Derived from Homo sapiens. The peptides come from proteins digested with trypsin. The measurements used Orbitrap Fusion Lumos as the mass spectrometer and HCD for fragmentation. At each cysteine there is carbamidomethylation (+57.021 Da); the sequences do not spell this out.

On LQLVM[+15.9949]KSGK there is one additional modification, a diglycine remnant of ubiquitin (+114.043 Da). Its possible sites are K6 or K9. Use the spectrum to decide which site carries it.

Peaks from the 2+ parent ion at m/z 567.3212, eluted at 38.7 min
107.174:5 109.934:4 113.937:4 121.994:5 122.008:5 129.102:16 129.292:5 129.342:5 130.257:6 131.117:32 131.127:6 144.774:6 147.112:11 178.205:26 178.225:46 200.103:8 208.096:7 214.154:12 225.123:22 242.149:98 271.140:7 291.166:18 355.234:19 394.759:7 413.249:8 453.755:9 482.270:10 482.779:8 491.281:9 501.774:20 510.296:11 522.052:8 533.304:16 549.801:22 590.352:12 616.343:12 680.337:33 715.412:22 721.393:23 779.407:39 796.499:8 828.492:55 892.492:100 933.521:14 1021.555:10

Answer: K6 (LQLVM[+15.9949]K[+114.0429]SGK). y1 at 147.112 and y3 at 291.166 can be explained by K6 but not by K9.

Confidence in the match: 0.99
Peak identities: 129.10 (y1-18), 147.11 (y1), 214.15 (a2), 225.12 (b2-17), 242.15 (b2), 291.17 (y3), 355.23 (b3), 501.77 (y8-18(2+)), 533.30 (y4), 616.34 (y5-64), 680.34 (y5), 715.41 (y6-64), 779.41 (y6), 828.49 (y7-64), 892.49 (y7)